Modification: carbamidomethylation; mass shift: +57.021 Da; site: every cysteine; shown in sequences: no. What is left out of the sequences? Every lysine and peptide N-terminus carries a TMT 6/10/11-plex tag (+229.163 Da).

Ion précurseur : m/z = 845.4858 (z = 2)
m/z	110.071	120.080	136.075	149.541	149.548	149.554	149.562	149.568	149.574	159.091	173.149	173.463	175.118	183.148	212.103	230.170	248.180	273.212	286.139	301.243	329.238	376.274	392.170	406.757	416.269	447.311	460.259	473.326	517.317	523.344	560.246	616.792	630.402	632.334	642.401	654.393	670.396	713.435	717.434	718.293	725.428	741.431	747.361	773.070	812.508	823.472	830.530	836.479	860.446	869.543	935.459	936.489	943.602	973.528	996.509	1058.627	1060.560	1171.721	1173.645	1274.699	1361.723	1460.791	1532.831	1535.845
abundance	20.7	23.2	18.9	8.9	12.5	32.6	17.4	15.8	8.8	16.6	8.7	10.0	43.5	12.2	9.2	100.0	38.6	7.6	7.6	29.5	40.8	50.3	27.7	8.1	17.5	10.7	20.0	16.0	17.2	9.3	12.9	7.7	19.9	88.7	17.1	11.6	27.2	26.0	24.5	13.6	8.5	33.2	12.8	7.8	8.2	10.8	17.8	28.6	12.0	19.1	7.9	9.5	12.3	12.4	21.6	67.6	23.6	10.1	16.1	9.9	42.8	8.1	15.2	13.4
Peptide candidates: {"VSTLSLIDLAGSER": 0.90}
Formula: C70[13C]4H129N18[15N]O25 | Theoretical neutral mass: 1688.9512 Da | Matched intensity: 48% | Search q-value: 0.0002 | Neutral mass: 1688.957 Da | Residues whose order the peaks leave open: A10-E13
Fragment assignments: y1 = 175.12, y6 = 632.33, y7 = 747.36, y8 = 860.45, y9 = 973.53, y10 = 1060.56, y11 = 1173.65, y12 = 1274.70, y13 = 1361.72, b1 = 329.24, b2 = 416.27, b3 = 517.32, b4 = 630.40, b5 = 717.43, b7 = 943.60, b8 = 1058.63, b9 = 1171.72, b6-H2O = 812.51, a1 = 301.24, prec-H2O²⁺ = 836.48, intact tag = 230.17

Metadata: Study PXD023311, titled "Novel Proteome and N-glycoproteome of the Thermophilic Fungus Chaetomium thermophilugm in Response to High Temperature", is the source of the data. Source species: Thermochaetoides thermophila. Recorded for this sample: strain: CGMCC 3.17990; material: mycelium; medium: CCM medium; time: 3 days growth; temperature: 30, 50 and 55 °C mixed in one TMT set; fraction: 10. The protease used was trypsin. Mass spectrometer Q Exactive Plus, fragmentation HCD.